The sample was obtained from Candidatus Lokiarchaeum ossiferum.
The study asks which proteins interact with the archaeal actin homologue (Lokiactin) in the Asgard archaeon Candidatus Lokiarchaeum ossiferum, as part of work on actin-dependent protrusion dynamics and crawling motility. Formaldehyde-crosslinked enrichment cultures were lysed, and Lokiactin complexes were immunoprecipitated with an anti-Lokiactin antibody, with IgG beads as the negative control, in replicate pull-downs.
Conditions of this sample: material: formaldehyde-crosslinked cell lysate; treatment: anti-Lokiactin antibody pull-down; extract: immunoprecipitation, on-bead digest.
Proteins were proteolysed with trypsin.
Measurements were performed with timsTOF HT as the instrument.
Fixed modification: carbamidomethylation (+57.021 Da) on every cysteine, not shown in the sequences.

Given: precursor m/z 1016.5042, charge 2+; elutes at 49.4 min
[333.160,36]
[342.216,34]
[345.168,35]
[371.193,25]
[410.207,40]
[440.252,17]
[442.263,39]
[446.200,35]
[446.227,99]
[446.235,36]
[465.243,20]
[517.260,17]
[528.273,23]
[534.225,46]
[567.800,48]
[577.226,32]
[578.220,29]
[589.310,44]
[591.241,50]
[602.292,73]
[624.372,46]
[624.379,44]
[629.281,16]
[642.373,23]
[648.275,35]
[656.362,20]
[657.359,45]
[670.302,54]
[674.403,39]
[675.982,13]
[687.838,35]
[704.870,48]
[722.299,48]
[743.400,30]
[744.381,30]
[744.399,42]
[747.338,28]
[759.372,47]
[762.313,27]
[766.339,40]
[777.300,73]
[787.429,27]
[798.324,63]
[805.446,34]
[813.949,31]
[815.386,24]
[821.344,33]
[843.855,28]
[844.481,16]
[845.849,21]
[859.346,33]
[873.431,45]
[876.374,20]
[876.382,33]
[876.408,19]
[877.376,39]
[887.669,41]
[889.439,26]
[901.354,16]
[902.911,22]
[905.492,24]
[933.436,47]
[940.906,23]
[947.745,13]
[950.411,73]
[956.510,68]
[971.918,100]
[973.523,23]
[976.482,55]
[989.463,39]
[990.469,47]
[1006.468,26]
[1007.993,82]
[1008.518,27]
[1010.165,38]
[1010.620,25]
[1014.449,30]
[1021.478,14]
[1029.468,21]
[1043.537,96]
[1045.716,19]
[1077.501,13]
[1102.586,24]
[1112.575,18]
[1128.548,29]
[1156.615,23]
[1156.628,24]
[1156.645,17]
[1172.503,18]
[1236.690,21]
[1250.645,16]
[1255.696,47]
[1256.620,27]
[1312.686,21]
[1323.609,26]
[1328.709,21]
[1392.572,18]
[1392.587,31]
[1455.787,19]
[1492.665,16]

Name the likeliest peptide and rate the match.
NAFEDAEVISNVSPLPSDK
Estimated confidence: 99%

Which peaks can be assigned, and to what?
y4	446.227
y10	1043.537
p-NH3++	1007.993
b7	777.300
y9	956.510
b9 isotope	990.469
y12	1255.696
b9	989.463
b3	333.160
b8-NH3	859.346
b5	577.226
y7	743.400
y11	1156.615
y6	656.362
b8	876.374
y14	1455.787
b11-H2O	1172.503

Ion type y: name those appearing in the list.
y4, y6, y7, y9, y10, y11, y12 and y14.

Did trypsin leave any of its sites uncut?
No missed sites.

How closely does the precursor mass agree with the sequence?
theoretical_mz=1016.4971; error=+7.0 ppm.

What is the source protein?
Serine/threonine specific protein phosphatases domain-containing protein (NEF87_001325, A0ABY6HNF7), residues 103 to 121.